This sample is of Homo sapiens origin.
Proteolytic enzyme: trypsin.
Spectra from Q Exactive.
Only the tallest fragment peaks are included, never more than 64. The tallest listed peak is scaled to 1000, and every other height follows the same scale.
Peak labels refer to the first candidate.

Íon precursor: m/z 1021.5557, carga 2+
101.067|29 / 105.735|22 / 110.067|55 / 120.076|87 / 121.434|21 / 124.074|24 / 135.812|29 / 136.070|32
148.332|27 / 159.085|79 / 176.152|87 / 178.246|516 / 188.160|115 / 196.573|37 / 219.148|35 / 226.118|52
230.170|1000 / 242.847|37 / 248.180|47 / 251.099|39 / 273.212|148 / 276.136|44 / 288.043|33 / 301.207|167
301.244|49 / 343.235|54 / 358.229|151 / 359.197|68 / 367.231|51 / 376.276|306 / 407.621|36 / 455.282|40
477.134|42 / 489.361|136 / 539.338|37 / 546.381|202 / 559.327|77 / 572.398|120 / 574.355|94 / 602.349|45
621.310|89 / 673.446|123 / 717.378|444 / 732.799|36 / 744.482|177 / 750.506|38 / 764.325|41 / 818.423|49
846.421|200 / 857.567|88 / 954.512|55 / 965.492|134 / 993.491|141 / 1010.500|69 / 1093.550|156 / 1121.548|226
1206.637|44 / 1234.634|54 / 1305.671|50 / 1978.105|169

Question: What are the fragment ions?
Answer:
m/z 230.17: whole tag
m/z 273.21: a1
m/z 301.21: b1
m/z 358.23: b2
m/z 376.28: y1
m/z 455.28: b3
m/z 489.36: y2
m/z 572.40: y3-CH4SO
m/z 574.36: a4
m/z 602.35: b4
m/z 673.45: y4-CH4SO
m/z 717.38: b5
m/z 744.48: y5-CH4SO
m/z 764.33: int(PFDEFQ)
m/z 818.42: a6
m/z 846.42: b6
m/z 857.57: y6-CH4SO
m/z 965.49: a7
m/z 993.49: b7
m/z 1093.55: a8
m/z 1121.55: b8
m/z 1206.64: a9
m/z 1234.63: b9
m/z 1305.67: b10

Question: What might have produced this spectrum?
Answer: [TMT6plex]-AGPFDEFQIATM[Oxidation]LK[TMT6plex] - 99%

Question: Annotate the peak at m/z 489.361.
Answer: m/z 489.361: y2, the last 2 residues (LK), charge 1+.

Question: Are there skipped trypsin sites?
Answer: Count: 0.

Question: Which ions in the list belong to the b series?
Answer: b1, b2, b3, b4, b5, b6, b7, b8, b9 and b10.